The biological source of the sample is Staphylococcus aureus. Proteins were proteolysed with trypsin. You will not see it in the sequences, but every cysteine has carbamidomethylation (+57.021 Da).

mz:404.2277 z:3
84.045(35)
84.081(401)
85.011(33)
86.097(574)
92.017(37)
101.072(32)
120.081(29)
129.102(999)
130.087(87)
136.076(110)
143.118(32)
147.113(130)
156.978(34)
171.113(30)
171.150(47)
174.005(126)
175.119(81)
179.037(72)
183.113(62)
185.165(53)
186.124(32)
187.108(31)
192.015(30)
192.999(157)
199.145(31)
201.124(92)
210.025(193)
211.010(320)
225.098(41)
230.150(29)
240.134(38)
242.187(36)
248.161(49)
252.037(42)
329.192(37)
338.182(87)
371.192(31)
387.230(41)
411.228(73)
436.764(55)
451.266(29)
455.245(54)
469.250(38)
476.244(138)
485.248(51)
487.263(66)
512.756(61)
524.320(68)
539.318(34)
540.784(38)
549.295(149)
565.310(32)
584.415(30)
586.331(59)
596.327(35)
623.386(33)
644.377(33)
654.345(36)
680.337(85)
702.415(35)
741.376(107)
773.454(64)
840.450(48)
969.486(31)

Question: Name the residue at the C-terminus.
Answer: Lysine (K)

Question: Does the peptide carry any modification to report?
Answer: None to report.

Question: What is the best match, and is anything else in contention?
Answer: LKEVSDKYTK
Match probability: 0.99
Competing matches: none

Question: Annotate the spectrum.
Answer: 84.045 Imm-E-H2O, 84.081 Imm-K-NH3, 86.097 Imm-L/I, 129.102 y1-H2O, 130.087 y1-NH3, 136.076 Imm-Y, 147.113 y1, 230.150 y2-H2O, 242.187 b2, 248.161 y2, 371.192 y6++, 411.228 y3, 476.244 y8-H2O++, 485.248 y8++, 539.318 y4, 540.784 y9-NH3++, 549.295 y9++, 654.345 y5, 741.376 y6, 840.450 y7, 969.486 y8

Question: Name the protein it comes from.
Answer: Lipoprotein (E1948_05250, A0AAE8TK88), residues 183 to 192; the same sequence is also encoded elsewhere (other genes: 6).

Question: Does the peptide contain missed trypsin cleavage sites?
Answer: Missed cleavages: 2; C-terminal to K2 and K7.